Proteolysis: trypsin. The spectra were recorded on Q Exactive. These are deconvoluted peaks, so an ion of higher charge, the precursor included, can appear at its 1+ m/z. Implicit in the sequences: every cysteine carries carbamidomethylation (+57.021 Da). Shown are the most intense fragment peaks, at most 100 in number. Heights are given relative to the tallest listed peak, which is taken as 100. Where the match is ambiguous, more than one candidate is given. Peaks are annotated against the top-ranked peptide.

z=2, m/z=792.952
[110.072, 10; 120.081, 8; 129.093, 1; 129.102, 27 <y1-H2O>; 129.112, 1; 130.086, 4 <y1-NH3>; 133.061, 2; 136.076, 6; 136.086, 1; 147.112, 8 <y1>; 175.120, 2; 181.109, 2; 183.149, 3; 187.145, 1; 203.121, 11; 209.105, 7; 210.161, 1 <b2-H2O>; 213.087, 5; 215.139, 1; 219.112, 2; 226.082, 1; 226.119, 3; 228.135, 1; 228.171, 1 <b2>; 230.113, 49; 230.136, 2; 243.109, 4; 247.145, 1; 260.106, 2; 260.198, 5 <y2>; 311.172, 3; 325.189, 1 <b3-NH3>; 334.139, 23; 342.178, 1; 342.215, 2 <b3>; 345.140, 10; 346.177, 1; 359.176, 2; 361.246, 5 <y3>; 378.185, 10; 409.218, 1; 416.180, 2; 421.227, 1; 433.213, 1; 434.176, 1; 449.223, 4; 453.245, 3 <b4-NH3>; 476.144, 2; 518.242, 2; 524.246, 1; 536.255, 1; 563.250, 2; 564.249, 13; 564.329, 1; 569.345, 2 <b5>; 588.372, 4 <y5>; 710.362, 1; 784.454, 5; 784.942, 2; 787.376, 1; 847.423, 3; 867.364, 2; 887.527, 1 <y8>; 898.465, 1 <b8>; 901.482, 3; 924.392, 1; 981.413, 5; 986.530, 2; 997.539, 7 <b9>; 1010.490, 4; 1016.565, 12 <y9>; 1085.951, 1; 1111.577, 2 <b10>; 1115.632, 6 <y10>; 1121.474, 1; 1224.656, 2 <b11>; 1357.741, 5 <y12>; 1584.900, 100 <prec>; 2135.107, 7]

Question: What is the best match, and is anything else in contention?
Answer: KVNQVEEAVNLTLK (confidence 0.99)

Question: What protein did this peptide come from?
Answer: Peroxisomal 2,4-dienoyl-CoA reductase [(3E)-enoyl-CoA-producing] (NEMVEDRAFT_v1g219165, A7SXR1), residues 86 to 99.

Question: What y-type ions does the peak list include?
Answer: y1, y2, y3, y5, y8, y9, y10 and y12.

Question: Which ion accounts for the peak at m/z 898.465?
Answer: m/z 898.465 is assigned as b8, that is, the first 8 residues (KVNQVEEA), charge 1+.